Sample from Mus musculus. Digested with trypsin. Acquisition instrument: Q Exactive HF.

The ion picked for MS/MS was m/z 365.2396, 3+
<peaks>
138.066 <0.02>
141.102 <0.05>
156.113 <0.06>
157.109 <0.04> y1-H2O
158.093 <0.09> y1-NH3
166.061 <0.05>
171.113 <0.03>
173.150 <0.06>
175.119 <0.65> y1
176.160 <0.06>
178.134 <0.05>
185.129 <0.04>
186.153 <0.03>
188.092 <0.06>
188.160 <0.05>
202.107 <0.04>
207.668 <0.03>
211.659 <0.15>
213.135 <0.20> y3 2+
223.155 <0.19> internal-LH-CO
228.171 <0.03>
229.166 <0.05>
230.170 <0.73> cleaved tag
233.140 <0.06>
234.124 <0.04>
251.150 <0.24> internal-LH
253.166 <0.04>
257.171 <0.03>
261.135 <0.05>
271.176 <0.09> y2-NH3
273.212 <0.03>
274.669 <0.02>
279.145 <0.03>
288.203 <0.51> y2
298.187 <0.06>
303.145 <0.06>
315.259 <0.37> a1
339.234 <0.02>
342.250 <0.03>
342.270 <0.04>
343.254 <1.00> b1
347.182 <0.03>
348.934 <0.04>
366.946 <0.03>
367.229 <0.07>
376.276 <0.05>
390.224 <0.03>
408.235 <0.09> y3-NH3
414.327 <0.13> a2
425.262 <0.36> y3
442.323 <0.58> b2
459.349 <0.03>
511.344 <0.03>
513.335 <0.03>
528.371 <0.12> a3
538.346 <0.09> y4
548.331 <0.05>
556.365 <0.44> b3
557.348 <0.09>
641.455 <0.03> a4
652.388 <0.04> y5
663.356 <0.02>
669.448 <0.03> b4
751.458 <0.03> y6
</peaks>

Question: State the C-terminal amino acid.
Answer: Residue: arginine (R).

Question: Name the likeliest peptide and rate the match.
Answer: (+229.16)-LVNLHLR
Probability correct: 99%
Alternatives: none in contention

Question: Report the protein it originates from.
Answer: Ferritin light chain 1 (Ftl1, P29391), residues 20 to 26 (other genes whose proteins hold it: 7).

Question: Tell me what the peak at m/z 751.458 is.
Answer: The peak at m/z 751.458 is assigned to y6, which represents the last 6 residues (VNLHLR), charge 1+.